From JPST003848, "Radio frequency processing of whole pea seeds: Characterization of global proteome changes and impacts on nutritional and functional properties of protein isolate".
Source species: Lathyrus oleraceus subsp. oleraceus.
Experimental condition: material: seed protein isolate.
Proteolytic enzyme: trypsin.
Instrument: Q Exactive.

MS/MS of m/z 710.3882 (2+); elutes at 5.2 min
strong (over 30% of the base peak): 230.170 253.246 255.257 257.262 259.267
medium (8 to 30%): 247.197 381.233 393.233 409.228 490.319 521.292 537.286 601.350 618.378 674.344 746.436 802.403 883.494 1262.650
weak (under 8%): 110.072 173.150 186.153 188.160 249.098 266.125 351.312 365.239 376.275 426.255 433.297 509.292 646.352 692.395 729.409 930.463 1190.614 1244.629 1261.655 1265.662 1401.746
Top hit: none found
Measured neutral mass: 1418.762 Da